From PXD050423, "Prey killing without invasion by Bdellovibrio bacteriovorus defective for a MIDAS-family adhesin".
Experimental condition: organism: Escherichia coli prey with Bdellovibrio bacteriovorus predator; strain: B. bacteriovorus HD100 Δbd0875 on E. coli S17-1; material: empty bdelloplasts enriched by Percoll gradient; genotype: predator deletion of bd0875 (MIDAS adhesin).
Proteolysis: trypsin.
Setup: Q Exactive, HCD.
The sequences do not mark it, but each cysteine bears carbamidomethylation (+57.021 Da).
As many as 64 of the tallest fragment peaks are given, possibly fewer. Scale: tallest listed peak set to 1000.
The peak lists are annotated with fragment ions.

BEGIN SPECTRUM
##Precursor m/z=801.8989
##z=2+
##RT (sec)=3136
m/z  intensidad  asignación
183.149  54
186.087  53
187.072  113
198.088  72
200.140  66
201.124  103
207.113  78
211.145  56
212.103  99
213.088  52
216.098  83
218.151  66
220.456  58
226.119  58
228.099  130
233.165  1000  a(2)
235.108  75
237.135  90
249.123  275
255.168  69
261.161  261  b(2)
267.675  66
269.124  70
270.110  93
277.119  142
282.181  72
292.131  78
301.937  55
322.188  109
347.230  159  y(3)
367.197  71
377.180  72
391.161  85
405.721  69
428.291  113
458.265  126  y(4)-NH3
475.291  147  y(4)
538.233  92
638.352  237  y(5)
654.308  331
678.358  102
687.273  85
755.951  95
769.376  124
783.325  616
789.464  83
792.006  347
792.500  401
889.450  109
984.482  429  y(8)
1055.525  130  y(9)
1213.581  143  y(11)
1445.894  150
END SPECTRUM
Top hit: LFEGTASQMYQSLK
Probability correct: 99%
Chemical formula: C71H111N17O23S | Bond coverage: 7 of 13 | Neutral mass: 1601.783 Da